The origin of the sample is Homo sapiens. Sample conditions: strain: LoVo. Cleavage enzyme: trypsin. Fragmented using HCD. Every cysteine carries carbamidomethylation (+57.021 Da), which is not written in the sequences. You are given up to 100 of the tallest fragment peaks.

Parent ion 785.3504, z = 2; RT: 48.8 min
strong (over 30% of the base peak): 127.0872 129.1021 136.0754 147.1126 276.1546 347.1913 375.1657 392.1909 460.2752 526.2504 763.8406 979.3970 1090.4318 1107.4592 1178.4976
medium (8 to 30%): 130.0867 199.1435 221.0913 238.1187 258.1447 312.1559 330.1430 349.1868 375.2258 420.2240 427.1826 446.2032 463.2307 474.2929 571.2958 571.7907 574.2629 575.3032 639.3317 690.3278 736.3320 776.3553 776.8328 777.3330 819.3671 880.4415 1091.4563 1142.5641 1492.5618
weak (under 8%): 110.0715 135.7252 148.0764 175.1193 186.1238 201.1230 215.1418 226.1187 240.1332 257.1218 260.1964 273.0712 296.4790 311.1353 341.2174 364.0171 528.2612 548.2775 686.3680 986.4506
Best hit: [Carbamyl]-YGKAQCEDDLAEK
Assignment confidence: 0.98
Precursor error: +5.4 ppm
Backbone bonds with an ion: 10 of 12
Species: Homo sapiens
Precursor neutral mass: 1568.686 Da
Interpreted peaks: y1 at 147.1126 | y2 at 276.1546 | y3 at 347.1913 | y4 at 460.2752 | y5 at 575.3032 | y6 at 690.3278 | y7 at 819.3671 | y8 at 979.3970 | y9 at 1107.4592 | y10 at 1178.4976 | b3 at 392.1909 | b4 at 463.2307 | y1-H2O at 129.1021 | y1-NH3 at 130.0867 | y2-H2O at 258.1447 | y9-NH3 at 1090.4318 | b3-NH3 at 375.1657 | b4-NH3 at 446.2032 | b5-NH3 at 574.2629 | prec-NH3²⁺ at 776.8328 | internal GK at 186.1238 | Y immonium at 136.0754 | prec-NH3²⁺+i at 777.3330